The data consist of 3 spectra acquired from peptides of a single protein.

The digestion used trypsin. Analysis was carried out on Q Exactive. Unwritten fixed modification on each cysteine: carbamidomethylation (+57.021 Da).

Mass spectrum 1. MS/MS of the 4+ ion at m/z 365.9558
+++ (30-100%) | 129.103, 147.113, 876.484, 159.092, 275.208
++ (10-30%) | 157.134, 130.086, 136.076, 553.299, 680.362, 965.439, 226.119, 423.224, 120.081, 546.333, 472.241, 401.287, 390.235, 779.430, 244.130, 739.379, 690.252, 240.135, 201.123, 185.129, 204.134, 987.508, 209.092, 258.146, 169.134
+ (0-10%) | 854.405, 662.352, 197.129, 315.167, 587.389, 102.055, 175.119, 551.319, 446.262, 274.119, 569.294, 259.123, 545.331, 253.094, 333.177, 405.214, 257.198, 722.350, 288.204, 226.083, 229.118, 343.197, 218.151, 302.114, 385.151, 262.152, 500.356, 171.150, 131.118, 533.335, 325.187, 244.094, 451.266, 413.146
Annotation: y1 +K 147.113; y3 +FE 423.224; y4 +K 551.319; y5 +E 680.362; y6 +V 779.430; y7 +P 876.484; b2 +ID 229.118; y1-H2O 129.103; y1-NH3 130.086; y2-H2O 258.146; y3-H2O 405.214; y5-H2O 662.352; y8-H2O 987.508; b6-NH3(2+) 333.177; a2 201.123; DKV internal 343.197; DKVE internal 472.241; E immonium 102.055; F immonium 120.081
ID: IDKVEPVEKFEK, 0.99
Another precursor seems to contribute: IQDWYDKK, 3+, precursor 365.85. Ions: y2 275.208; y3 390.235; y4 553.299; y5 739.379; y6 854.405

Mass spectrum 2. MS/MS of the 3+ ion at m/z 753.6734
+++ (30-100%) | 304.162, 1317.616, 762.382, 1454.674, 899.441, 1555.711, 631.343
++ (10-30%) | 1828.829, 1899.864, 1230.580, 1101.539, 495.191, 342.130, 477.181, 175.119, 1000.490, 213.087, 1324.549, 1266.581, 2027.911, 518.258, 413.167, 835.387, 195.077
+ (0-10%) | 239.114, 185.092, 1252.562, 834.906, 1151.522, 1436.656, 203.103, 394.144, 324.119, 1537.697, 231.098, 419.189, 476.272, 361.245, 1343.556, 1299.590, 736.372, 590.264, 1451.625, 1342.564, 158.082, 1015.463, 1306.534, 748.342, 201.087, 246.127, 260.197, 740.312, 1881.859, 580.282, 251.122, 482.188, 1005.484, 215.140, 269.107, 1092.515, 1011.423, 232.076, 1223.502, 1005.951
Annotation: y1 +R 175.119; y2 +E 304.162; y3 +D 419.189; y4 +V 518.258; y5 +L 631.343; y6 +M 762.382; y7 +H 899.441; y8 +T 1000.490; y9 +T 1101.539; y10 +E 1230.580; y11 +S 1317.616; y12 +H 1454.674; y13 +T 1555.711; y14(2+) +L 834.906; y15 +C 1828.829; y16 +A 1899.864; b2 +ET 231.098; y4-NH3(2+) 251.122; y12-H2O 1436.656; y13-H2O 1537.697; y16-H2O 1881.859; y17-H2O(2+) 1005.951; b2-H2O 213.087; b3-H2O 342.130; b4-H2O 413.167; b9-H2O 1011.423; b12-H2O 1342.564; b13-H2O(2+) 740.312; a2 203.103; EA internal 201.087; LT internal 215.140; AC internal 232.076; TH internal 239.114; HM internal 269.107; b12-H2O+i 1343.556
ID: ETEACLTHSETTHMLVDER, 0.99

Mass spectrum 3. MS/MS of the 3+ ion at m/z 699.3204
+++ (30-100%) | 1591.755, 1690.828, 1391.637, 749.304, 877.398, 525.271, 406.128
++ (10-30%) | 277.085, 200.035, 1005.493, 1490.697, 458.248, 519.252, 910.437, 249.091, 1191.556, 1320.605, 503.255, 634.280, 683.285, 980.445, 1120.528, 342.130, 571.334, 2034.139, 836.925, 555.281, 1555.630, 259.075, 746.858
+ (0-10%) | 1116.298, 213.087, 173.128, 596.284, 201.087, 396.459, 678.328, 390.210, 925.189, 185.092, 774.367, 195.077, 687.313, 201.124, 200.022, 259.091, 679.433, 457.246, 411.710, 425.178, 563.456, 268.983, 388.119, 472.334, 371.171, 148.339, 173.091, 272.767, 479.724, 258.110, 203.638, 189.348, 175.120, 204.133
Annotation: y1 +R 175.120; y3 +NT 390.210; y4 +E 519.252; y5 +D 634.280; y6 +D 749.304; y7 +K 877.398; y8 +K 1005.493; y8(2+) 503.255; y9 +D 1120.528; y10 +A 1191.556; y10(2+) 596.284; y11 +E 1320.605; y12 +A 1391.637; y13 +V 1490.697; y14 +T 1591.755; y15 +V 1690.828; y16(2+) +E 910.437; b2 +M[+15.9949]E 277.085; b3 +E 406.128; b2-CH4SO 213.087; b2-H2O 259.075; b3-CH4SO 342.130; b3-H2O 388.119; a2 249.091; AE-CO internal 173.091; VT-CO internal 173.128; AE internal 201.087; VT internal 201.124; EE internal 259.091
ID: M[+15.9949]EEVTVAEADKKDDENTR, 0.99

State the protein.
AMP-binding enzyme (FUT82_16200, A0A0B7GZZ9, Treponema phagedenis).

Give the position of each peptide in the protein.
ETEACLTHSETTHMLVDER (99-117), MEEVTVAEADKKDDENTR (485-502), IDKVEPVEKFEK (546-557).

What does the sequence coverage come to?
The peptides cover 49 of the 581 residues, i.e. 8%.